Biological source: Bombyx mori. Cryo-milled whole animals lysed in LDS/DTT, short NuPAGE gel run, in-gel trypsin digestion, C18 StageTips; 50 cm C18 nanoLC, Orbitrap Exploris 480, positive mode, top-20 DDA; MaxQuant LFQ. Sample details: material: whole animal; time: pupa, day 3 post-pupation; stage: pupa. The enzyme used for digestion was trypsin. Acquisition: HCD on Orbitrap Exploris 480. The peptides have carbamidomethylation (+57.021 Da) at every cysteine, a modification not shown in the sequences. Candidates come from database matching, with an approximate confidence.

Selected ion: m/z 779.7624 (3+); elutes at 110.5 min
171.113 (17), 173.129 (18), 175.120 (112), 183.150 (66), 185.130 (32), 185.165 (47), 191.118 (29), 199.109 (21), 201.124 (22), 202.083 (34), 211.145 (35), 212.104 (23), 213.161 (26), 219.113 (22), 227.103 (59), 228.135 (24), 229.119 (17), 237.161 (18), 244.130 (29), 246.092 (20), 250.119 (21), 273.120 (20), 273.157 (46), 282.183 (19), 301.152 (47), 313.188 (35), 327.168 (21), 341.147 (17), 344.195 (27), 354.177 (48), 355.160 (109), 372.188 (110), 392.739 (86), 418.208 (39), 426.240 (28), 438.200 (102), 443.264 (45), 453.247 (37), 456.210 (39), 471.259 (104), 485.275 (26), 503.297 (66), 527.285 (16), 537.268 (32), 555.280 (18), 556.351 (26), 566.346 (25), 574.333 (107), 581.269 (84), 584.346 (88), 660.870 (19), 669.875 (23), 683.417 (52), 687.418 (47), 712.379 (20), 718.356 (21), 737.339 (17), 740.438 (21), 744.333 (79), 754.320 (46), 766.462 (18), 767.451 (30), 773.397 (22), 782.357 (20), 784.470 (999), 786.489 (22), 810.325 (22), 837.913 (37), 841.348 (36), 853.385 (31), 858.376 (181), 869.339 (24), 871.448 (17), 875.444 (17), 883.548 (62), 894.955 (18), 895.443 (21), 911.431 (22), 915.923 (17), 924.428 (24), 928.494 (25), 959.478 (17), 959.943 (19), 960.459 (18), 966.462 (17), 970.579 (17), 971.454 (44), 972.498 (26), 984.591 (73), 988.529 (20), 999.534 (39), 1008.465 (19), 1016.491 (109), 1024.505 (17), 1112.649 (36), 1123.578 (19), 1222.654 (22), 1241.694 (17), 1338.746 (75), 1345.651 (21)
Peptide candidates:
  SGGVAVLVGMGAPEQTVPLAGALSR (99%)
Mods: none
Bond coverage: 18 of 24
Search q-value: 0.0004
Order taken from the database: S1-G3, M10-G11, G21-S24
Fragment ions: 784.470 is y8 | 175.120 is y1 | 372.188 is b5 | 355.160 is int. PEQ | 574.333 is y6 | 471.259 is b6 | 584.346 is b7 | 392.739 is y8++ | 1338.746 is y13 | 984.591 is y10 | 183.150 is int. PL-CO | 503.297 is y5 | 883.548 is y9 | 227.103 is int. PE | 683.417 is b8 | 354.177 is b5-H2O | 185.165 is int. VL-CO | 301.152 is b4 | 687.418 is y7 | 273.157 is a4 | 443.264 is a6 | 456.210 is int. PEQT | 999.534 is b12 | 453.247 is b6-H2O | 1112.649 is y11 | 211.145 is int. PL | 313.188 is int. LAGA | 202.083 is b3 | 185.130 is int. LA | 767.451 is y8-NH3 | 426.240 is int. QTVP | 344.195 is a5 | 213.161 is int. VL | 556.351 is a7 | 928.494 is b11 | 228.135 is int. GVA | 669.875 is y13++ | 201.124 is int. TV | 740.438 is b9 | 199.109 is int. PE-CO | 246.092 is int. GMG | 660.870 is y13-H2O++ | 282.183 is int. PLA | 766.462 is y8-H2O | 555.280 is int. PEQTV | 173.129 is int. TV-CO | 1241.694 is y12 | 171.113 is int. VA